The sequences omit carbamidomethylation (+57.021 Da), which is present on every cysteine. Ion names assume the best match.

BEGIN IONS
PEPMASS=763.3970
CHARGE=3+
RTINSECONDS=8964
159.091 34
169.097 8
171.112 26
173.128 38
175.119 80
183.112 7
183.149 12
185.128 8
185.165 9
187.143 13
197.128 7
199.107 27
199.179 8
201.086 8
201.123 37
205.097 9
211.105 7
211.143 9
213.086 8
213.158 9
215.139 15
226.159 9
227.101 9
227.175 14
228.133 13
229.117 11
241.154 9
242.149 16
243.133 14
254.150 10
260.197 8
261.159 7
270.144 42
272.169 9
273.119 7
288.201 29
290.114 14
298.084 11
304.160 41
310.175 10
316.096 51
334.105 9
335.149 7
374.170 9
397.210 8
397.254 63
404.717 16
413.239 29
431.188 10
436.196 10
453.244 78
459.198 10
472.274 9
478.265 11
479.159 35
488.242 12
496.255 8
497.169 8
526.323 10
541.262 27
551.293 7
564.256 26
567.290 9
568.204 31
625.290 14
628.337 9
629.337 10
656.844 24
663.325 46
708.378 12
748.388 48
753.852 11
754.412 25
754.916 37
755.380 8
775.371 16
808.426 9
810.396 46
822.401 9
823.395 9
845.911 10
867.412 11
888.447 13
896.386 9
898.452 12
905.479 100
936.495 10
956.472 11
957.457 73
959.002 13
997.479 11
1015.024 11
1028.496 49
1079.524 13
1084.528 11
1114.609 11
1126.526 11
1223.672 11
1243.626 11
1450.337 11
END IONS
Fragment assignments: y1 (175.119), y2 (335.149), y3 (436.196), y4 (564.256), y5 (663.325), y6 (810.396), y7 (957.457), y8 (1028.496)
Candidate: PKKPRGKMSSYAFFVQTCR
ID confidence: confident, 99%
Modified residues: only the fixed ones
Mass error: -1.1 ppm
Bonds covered: 8 of 18
Neutral mass: 2287.169 Da

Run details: The sample material stems from Homo sapiens. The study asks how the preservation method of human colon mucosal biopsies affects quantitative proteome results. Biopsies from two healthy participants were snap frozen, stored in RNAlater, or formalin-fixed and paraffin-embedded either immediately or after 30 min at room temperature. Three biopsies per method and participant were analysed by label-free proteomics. Ion dissociation was performed by HCD.